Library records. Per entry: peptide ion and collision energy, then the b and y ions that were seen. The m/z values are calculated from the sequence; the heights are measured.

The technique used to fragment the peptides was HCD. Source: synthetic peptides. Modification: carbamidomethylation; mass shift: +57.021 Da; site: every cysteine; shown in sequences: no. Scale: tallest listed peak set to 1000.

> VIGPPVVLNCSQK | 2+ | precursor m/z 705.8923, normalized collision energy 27
147.113 : 40 (y1);
213.160 : 140 (b2);
270.181 : 63 (b3);
275.171 : 8 (y2);
362.203 : 27 (y3);
367.234 : 20 (b4);
464.287 : 16 (b5);
522.234 : 42 (y4);
522.779 : 88 (y9++);
563.355 : 88 (b6);
571.305 : 1000 (y10++);
599.816 : 573 (y11++);
636.277 : 128 (y5);
656.358 : 69 (y12++);
662.424 : 33 (b7);
749.361 : 183 (y6);
775.508 : 8 (b8);
848.429 : 181 (y7);
947.498 : 57 (y8);
1044.551 : 371 (y9);
1141.603 : 60 (y10);
1198.625 : 321 (y11);
1311.709 : 3 (y12)

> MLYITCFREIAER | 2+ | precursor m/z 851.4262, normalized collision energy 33
175.119 : 1000 (y1);
245.132 : 727 (b2);
304.162 : 40 (y2);
375.199 : 118 (y3);
408.195 : 635 (b3);
460.751 : 29 (y7++);
488.283 : 330 (y4);
521.279 : 40 (b4);
591.290 : 26 (y9++);
617.325 : 112 (y5);
622.327 : 29 (b5);
647.832 : 107 (y10++);
729.364 : 166 (y11++);
773.426 : 28 (y6);
785.906 : 77 (y12++);
920.495 : 33 (y7);
1085.527 : 70 (b8);
1181.573 : 38 (y9);
1214.570 : 135 (b9);
1327.654 : 59 (b10);
1398.691 : 40 (b11);
1527.733 : 343 (b12)

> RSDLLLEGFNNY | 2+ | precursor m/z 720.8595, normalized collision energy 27
182.081 : 94 (y1);
244.140 : 12 (b2);
296.124 : 191 (y2);
349.713 : 31 (b6++);
359.167 : 91 (b3);
410.167 : 112 (y3);
414.235 : 49 (b7++);
442.745 : 77 (b8++);
472.251 : 175 (b4);
516.280 : 30 (b9++);
557.235 : 17 (y4);
573.301 : 46 (b10++);
585.336 : 584 (b5);
614.257 : 42 (y5);
630.323 : 183 (b11++);
698.420 : 889 (b6);
743.299 : 62 (y6);
827.462 : 1000 (b7);
856.384 : 49 (y7);
884.484 : 492 (b8);
969.468 : 11 (y8);
1031.552 : 496 (b9);
1145.595 : 452 (b10);
1259.638 : 105 (b11)

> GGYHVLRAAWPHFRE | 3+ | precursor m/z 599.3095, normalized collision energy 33
115.050 : 31 (b2);
148.060 : 545 (y1);
226.119 : 204 (y3++);
294.648 : 171 (y4++);
304.162 : 70 (y2);
343.174 : 437 (y5++);
392.217 : 171 (b7++);
415.172 : 262 (b4);
427.735 : 173 (b8++);
451.230 : 171 (y3);
463.254 : 425 (b9++);
514.241 : 90 (b5);
556.293 : 431 (b10++);
585.302 : 154 (y9++);
588.289 : 224 (y4);
641.844 : 565 (y10++);
685.342 : 918 (y5);
691.378 : 1000 (y11++);
759.907 : 647 (y12++);
841.439 : 72 (y13++);
871.421 : 84 (y6);
925.500 : 232 (b9);
1013.495 : 66 (y8);
1111.580 : 152 (b10)

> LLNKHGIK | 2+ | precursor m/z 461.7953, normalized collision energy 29
147.113 : 362 (y1);
227.175 : 327 (b2);
348.711 : 333 (y6++);
405.253 : 363 (y7++);
696.415 : 1000 (y6)

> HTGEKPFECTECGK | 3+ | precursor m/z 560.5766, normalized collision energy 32
147.113 : 417 (y1);
204.134 : 519 (y2);
239.114 : 1000 (b2);
296.135 : 59 (b3);
325.666 : 172 (b6++);
364.165 : 792 (y3);
377.647 : 89 (y6++);
399.201 : 239 (b7++);
425.178 : 258 (b4);
463.722 : 159 (b8++);
493.208 : 279 (y4);
543.737 : 56 (b9++);
553.273 : 456 (b5);
564.228 : 565 (y9++);
594.255 : 495 (y5);
594.261 : 495 (b10++);
628.276 : 237 (y10++);
658.782 : 155 (b11++);
721.308 : 474 (y12++);
754.286 : 625 (y6);
767.308 : 96 (b13++);
771.832 : 922 (y13++);
883.328 : 493 (y7);
1030.397 : 231 (y8);
1127.450 : 759 (y9)

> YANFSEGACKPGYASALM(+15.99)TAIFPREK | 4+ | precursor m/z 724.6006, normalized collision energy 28
147.113 : 173 (y1);
235.108 : 930 (b2);
349.151 : 769 (b3);
430.753 : 107 (y7++);
481.277 : 144 (y8++);
496.219 : 231 (b4);
529.309 : 453 (y4);
589.975 : 125 (y16+++);
632.673 : 99 (y17+++);
676.378 : 654 (y5);
728.703 : 1000 (y20+++);
771.717 : 365 (y21+++);
789.462 : 686 (y6);
800.728 : 990 (y22+++);
807.421 : 176 (y14++);
849.751 : 410 (y23+++);
860.499 : 181 (y7);
884.459 : 604 (y16++);
887.765 : 706 (y24+++);
894.406 : 198 (b17++);
911.444 : 262 (y25+++);
961.547 : 293 (y8);
1028.521 : 223 (y18++);
1092.551 : 258 (y20++);
1108.582 : 197 (y9)

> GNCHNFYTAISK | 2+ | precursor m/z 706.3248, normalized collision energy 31
147.113 : 352 (y1);
172.072 : 72 (b2);
234.145 : 1000 (y2);
332.102 : 104 (b3);
347.229 : 195 (y3);
418.266 : 146 (y4);
469.161 : 123 (b4);
497.695 : 64 (b8++);
519.314 : 145 (y5);
533.214 : 100 (b9++);
540.777 : 211 (y9++);
583.204 : 209 (b5);
620.793 : 219 (y10++);
633.272 : 29 (b11++);
677.814 : 50 (y11++);
682.377 : 140 (y6);
730.273 : 211 (b6);
829.445 : 156 (y7);
943.488 : 283 (y8);
994.384 : 107 (b8);
1065.421 : 413 (b9);
1080.547 : 219 (y9);
1178.505 : 213 (b10);
1240.578 : 29 (y10);
1265.537 : 66 (b11)

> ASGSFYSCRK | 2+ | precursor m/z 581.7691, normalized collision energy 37
147.113 : 26 (y1);
159.076 : 218 (b2);
216.098 : 26 (b3);
303.130 : 72 (b4);
303.214 : 52 (y2);
357.174 : 130 (y5++);
430.708 : 181 (y6++);
450.198 : 23 (b5);
463.245 : 136 (y3);
474.224 : 131 (y7++);
502.735 : 181 (y8++);
546.251 : 215 (y9++);
550.277 : 720 (y4);
713.340 : 1000 (y5);
860.408 : 468 (y6);
947.440 : 165 (y7);
1004.462 : 345 (y8);
1091.494 : 58 (y9)

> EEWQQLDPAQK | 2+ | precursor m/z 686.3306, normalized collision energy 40
147.113 : 372 (y1);
259.092 : 150 (b2);
275.171 : 154 (y2);
346.208 : 133 (y3);
443.261 : 1000 (y4);
558.288 : 77 (y5);
671.372 : 77 (y6);
799.431 : 85 (y7);
927.489 : 45 (y8)

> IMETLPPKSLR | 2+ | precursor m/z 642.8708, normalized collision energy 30
175.119 : 106 (y1);
245.132 : 172 (b2);
349.221 : 119 (y6++);
374.174 : 66 (b3);
475.222 : 134 (b4);
520.809 : 77 (y9++);
586.329 : 110 (y10++);
588.306 : 30 (b5);
600.383 : 55 (y5);
697.436 : 1000 (y6);
810.520 : 85 (y7);
911.567 : 133 (y8);
1040.610 : 174 (y9)

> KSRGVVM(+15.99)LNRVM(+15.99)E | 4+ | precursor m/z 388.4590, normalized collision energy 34
148.060 : 526 (y1);
186.621 : 18 (b3++);
215.132 : 10 (b4++);
258.815 : 39 (b7+++);
264.666 : 128 (b5++);
295.096 : 120 (y2);
314.200 : 1000 (b6++);
372.235 : 80 (b3);
386.557 : 718 (b10+++);
387.718 : 237 (b7++);
394.164 : 21 (y3);
419.580 : 111 (b11+++);
429.257 : 12 (b4);
444.260 : 58 (b8++);
468.592 : 17 (b12+++);
501.282 : 68 (b9++);
528.325 : 96 (b5);
550.265 : 102 (y4);
579.332 : 173 (b10++);
627.394 : 68 (b6);
628.866 : 42 (b11++);
664.308 : 81 (y5);
774.429 : 21 (b7);
777.392 : 23 (y6)

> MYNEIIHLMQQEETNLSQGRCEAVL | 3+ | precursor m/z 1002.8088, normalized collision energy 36
132.102 : 185 (y1);
231.170 : 358 (y2);
295.111 : 344 (b2);
409.154 : 384 (b3);
510.251 : 127 (y9++);
538.197 : 694 (b4);
651.281 : 420 (b5);
747.382 : 162 (y6);
764.365 : 160 (b6);
804.403 : 451 (y7);
901.424 : 438 (b7);
932.462 : 354 (y8);
1014.508 : 580 (b8);
1019.494 : 1000 (y9);
1132.578 : 189 (y10);
1145.548 : 354 (b9);
1246.621 : 269 (y11);
1273.607 : 234 (b10);
1347.669 : 176 (y12);
1353.109 : 132 (b22++);
1388.628 : 148 (b23++);
1401.665 : 152 (b11);
1476.711 : 162 (y13)